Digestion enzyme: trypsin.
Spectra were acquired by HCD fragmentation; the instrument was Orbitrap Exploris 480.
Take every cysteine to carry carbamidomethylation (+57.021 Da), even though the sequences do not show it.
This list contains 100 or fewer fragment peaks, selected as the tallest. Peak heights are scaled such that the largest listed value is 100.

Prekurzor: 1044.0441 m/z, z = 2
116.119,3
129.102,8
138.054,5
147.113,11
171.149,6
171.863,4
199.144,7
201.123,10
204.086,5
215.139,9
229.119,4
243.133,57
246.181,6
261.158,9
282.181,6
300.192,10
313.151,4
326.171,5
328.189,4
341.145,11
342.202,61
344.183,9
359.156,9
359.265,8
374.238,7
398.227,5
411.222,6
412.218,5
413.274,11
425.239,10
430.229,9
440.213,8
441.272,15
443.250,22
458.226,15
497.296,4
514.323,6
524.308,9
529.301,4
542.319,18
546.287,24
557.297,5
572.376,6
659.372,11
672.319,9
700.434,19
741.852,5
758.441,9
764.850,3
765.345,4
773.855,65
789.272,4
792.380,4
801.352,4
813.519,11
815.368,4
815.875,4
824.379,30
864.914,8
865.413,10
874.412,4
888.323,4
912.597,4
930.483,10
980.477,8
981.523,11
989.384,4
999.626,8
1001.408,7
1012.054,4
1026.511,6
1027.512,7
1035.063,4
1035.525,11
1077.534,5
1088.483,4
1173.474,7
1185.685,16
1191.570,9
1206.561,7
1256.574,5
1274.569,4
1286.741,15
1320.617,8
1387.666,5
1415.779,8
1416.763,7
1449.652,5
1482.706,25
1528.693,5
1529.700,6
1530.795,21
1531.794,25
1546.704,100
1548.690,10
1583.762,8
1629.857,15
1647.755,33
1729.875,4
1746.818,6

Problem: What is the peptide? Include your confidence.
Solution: VN[Deamidated]GSVVDETGESVIGANVLVK (probable, 95%)

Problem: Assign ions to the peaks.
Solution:
147.113	y1
246.181	y2
359.265	y3
572.376	y5
700.434	y7
813.519	y8
912.597	y9
999.626	y10
1185.685	y12
1286.741	y13
1415.779	y14
1530.795	y15
1629.857	y16
359.156	b4
458.226	b5
557.297	b6
672.319	b7
801.352	b8
1088.483	b11
1274.569	b13
1387.666	b14
129.102	y1-H2O
341.145	b4-H2O
440.213	b5-H2O
1256.574	b13-H2O
430.229	a5
529.301	a6
1035.525	precursor-NH3 2+
282.181	SVI-H2O internal
300.192	SVI internal
1531.794	y15 iso1

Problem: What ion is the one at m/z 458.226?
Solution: Ion: b5. m/z: 458.226. Corresponds to the first 5 residues (VNGSV), charge 1+.